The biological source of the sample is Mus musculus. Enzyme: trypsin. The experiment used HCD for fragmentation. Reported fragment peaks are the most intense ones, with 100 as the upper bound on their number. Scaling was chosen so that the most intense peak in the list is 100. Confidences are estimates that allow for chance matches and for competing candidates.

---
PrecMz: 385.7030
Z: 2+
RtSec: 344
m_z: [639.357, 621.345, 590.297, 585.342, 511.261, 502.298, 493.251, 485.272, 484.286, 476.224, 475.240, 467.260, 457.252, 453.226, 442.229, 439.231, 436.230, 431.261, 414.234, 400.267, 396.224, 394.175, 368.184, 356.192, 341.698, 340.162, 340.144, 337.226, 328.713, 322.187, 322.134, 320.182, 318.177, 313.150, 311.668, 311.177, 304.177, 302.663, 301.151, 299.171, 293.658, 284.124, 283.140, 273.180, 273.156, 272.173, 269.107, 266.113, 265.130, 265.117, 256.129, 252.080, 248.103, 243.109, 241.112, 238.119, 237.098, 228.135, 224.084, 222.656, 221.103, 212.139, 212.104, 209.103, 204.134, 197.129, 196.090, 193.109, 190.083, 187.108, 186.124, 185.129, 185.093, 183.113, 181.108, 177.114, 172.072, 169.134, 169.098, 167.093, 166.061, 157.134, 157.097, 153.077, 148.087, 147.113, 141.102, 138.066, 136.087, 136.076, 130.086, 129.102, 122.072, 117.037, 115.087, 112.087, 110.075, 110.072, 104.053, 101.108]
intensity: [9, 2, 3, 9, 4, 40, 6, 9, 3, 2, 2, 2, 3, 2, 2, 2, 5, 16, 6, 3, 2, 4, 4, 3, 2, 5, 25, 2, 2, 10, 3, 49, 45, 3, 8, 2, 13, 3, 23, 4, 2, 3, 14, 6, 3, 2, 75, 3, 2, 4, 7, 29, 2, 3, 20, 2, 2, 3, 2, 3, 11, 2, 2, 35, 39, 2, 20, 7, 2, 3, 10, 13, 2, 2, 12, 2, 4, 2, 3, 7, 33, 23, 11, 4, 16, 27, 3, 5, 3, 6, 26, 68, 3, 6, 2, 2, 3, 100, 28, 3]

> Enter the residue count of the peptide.
Its length is 7 residues.

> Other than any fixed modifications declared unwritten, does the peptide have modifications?
No, none to report.

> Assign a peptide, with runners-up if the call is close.
MHAINGK (99%)

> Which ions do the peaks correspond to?
y1 147.113
y2 204.134
y3 318.177
y4 431.261
y5 502.298
y6 639.357
y6^2 320.182
b2 269.107
b3 340.144
b4 453.226
y1-18 129.102
y1-17 130.086
y2-18 186.124
y2-17 187.108
y3-17 301.151
y4-17 414.234
y5-17 485.272
y6-17^2 311.668
b3-18 322.134
a2 241.112
internal-AI-28 157.134
internal-NG 172.072
internal-HA-28 181.108
internal-AI 185.129
internal-HA 209.103
internal-IN 228.135
internal-AIN 299.171
internal-HAI 322.187
internal-AING 356.192
internal-HAIN 436.230
imm. K 101.108
imm. M 104.053
imm. H 110.072

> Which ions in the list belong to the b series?
b2, b3 and b4.